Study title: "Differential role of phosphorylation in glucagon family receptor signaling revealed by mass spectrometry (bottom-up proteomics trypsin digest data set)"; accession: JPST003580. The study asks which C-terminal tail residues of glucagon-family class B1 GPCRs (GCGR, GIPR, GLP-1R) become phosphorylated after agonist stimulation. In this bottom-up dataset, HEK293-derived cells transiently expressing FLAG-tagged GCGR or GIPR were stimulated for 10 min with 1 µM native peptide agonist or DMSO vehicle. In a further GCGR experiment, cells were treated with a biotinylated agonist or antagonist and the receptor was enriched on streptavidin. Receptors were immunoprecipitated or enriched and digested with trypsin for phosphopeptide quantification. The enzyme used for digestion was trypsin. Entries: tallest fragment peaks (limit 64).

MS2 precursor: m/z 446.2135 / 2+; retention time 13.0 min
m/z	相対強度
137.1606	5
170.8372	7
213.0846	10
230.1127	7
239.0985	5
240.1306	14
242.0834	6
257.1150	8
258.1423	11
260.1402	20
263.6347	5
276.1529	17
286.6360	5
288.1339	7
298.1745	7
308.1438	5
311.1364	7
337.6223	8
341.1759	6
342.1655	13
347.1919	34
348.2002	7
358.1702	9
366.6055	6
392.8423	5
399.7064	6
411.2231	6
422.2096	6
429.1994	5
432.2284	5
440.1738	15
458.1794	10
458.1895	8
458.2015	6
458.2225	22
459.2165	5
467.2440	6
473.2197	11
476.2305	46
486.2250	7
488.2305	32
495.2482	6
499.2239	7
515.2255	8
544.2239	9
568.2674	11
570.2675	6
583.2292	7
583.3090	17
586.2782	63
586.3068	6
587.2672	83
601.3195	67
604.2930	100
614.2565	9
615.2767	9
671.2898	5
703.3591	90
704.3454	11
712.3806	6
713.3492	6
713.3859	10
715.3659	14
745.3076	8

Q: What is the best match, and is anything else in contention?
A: (cam)-MVQEAEK
Probability correct: 0.85

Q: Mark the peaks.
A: 604.2930 (y5); 703.3591 (y6); 587.2672 (y5-NH3); 586.2782 (y5-H2O); 476.2305 (y4); 347.1919 (y3); 458.2225 (y4-H2O); 260.1402 (a2); 276.1529 (y2); 258.1423 (y2-H2O); 745.3076 (b6); 288.1339 (b2); 459.2165 (y4-NH3)

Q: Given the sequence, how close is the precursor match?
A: The computed m/z is 446.2157; the error is therefore -4.8 ppm.

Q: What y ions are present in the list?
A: y2, y3, y4, y5 and y6.

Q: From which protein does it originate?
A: Heat shock cognate 71 kDa protein (HSPA8, P11142), residues 518 to 524 (other genes whose proteins hold it: 1).

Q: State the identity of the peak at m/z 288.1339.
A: m/z 288.1339 is due to b2, that is, the first 2 residues (MV), charge 1+.